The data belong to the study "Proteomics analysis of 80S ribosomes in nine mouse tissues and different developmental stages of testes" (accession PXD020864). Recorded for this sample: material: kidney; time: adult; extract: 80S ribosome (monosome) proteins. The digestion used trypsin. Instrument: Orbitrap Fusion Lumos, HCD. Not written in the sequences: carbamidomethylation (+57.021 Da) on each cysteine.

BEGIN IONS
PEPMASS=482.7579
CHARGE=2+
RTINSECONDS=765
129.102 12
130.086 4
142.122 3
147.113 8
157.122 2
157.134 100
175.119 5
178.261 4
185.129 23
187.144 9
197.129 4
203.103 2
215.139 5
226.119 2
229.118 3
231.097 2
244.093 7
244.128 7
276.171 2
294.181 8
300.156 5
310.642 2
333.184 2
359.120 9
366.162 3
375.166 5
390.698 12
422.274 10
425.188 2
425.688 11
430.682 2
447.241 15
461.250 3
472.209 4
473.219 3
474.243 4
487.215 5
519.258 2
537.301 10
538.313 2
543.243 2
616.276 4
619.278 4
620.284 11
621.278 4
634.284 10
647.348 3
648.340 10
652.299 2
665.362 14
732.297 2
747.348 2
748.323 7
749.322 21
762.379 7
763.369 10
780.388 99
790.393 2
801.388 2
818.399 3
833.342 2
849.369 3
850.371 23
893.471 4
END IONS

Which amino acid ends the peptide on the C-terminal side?
That is lysine (K).

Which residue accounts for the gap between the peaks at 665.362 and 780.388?
The match is aspartate (D): gap 115.026, residue mass 115.027.

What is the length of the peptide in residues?
8 amino acid residues.

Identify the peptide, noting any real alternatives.
AIDQDKFK 99%

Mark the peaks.
| m/z | ion |
|---|---|
| 147.11 | y1 |
| 294.18 | y2 |
| 422.27 | y3 |
| 537.30 | y4 |
| 665.36 | y5 |
| 333.18 | y5^2 |
| 780.39 | y6 |
| 390.70 | y6^2 |
| 893.47 | y7 |
| 447.24 | y7^2 |
| 185.13 | b2 |
| 300.16 | b3 |
| 543.24 | b5 |
| 818.40 | b7 |
| 129.10 | y1-H2O |
| 130.09 | y1-NH3 |
| 276.17 | y2-H2O |
| 647.35 | y5-H2O |
| 648.34 | y5-NH3 |
| 762.38 | y6-H2O |
| 763.37 | y6-NH3 |
| 157.13 | a2 |
| 474.24 | precursor-NH3^2 |
| 229.12 | int(ID) |
| 244.09 | int(DQ) |
| 244.13 | int(DK) |
| 359.12 | int(DQD) |
| 487.22 | int(DQDK) |
| 519.26 | int(QDKF) |
Probable co-eluting peptide: ITEFCHR, charge 2, m/z 481.73; its peaks: y1 175.12, b2 215.14, y3 472.21, y4 619.28, y5 748.32, y6 849.37